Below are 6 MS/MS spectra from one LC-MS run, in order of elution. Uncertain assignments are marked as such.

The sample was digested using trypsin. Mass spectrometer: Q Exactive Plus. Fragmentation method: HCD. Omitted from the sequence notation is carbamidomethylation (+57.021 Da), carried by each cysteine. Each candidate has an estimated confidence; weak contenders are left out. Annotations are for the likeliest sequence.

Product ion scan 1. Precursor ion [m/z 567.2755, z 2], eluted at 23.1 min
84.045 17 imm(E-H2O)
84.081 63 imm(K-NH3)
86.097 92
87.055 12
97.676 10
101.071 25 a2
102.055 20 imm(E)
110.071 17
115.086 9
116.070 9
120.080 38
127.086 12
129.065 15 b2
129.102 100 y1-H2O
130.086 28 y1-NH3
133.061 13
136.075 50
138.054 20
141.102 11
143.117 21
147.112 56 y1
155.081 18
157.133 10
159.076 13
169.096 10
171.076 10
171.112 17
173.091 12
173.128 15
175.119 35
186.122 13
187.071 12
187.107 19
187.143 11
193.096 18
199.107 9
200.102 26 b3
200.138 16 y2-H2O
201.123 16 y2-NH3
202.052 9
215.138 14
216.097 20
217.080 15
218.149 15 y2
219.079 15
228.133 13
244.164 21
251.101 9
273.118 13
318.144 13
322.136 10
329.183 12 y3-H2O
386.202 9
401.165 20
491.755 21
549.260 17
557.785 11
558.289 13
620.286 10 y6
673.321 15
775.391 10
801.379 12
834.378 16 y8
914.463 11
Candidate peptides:
1. GAAVDVSADEAK at M+1	good

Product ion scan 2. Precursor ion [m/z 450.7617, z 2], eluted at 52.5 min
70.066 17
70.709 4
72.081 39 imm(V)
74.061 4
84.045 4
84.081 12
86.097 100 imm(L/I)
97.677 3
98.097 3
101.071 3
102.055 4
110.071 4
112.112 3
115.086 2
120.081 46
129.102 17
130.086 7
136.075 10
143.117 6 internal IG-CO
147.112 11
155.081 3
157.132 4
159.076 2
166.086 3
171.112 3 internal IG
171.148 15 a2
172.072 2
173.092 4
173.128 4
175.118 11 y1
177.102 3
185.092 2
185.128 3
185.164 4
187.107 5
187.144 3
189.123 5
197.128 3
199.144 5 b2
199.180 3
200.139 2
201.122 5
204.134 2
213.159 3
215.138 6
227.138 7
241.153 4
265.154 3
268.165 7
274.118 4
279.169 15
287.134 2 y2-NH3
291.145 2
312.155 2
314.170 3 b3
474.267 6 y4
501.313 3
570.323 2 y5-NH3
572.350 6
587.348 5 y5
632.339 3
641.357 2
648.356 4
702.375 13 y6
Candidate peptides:
1. VVDIGIQ[Deamidated]R	tentative

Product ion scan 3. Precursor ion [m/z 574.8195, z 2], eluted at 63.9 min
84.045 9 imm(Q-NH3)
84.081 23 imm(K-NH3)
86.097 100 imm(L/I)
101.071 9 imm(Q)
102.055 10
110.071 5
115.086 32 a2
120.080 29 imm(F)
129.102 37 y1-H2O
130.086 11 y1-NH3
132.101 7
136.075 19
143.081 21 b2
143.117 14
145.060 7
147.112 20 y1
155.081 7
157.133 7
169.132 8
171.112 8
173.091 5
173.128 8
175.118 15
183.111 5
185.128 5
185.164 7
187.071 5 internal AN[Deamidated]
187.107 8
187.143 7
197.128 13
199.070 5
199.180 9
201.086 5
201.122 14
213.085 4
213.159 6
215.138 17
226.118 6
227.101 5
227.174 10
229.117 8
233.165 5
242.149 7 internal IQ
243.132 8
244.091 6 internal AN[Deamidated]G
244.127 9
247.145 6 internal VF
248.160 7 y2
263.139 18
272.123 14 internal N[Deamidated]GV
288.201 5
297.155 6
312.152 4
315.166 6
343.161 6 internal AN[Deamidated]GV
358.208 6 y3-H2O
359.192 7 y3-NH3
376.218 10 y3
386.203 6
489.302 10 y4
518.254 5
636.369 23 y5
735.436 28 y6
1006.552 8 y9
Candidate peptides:
1. AAN[Deamidated]GVVFIQTK	firm

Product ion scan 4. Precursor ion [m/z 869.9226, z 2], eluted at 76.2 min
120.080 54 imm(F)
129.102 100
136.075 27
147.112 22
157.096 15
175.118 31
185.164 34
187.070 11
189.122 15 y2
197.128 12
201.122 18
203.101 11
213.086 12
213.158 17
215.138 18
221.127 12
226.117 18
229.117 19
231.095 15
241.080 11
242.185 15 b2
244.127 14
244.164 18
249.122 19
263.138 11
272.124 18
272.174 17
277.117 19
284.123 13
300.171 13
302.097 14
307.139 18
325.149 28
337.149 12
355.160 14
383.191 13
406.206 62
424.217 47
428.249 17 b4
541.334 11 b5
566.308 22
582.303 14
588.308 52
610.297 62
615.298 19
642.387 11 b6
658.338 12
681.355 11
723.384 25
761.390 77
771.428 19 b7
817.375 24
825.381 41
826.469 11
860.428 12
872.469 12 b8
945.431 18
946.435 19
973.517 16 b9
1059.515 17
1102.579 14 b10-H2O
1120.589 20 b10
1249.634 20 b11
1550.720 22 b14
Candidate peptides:
1. IKEGLTETTFEEDGVA	firm

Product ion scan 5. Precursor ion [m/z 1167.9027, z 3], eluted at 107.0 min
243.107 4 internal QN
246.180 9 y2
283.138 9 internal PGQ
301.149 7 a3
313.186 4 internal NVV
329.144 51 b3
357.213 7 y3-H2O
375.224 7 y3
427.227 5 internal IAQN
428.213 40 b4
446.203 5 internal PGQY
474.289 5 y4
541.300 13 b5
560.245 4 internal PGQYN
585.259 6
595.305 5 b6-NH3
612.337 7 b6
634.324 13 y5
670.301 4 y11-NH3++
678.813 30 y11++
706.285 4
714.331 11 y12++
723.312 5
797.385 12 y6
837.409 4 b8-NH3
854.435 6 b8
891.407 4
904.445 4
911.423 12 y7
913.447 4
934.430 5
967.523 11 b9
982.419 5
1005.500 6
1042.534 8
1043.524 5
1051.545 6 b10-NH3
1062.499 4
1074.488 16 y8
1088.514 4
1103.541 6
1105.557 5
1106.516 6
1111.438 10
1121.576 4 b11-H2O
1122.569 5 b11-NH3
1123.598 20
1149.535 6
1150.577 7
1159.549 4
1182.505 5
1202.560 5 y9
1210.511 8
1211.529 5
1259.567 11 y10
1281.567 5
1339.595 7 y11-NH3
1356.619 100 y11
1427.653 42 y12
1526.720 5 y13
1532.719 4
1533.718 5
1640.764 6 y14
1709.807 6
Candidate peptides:
1. DNVVIAQNLTATTFNQENVAPGQYNYCVEVK at M+2	good

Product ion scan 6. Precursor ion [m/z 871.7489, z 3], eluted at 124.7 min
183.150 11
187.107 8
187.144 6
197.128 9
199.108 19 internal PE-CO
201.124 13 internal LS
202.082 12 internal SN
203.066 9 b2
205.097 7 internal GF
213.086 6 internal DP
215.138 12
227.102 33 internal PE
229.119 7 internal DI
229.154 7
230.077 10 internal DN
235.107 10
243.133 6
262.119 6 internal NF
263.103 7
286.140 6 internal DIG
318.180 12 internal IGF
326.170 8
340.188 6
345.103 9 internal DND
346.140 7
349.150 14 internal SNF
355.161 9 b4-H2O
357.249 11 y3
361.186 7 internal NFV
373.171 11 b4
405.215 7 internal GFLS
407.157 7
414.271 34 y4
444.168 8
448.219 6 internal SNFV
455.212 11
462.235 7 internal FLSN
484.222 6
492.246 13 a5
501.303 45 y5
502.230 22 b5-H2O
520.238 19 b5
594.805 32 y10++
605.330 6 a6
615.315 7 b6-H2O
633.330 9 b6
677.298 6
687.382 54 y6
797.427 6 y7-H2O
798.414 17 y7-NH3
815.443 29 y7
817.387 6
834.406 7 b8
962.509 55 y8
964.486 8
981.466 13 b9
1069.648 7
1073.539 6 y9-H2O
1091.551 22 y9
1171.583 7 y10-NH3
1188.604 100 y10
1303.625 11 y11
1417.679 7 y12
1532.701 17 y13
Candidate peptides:
1. SDIGFLSNFVDNDPEFQWSGPIK at M+1	firm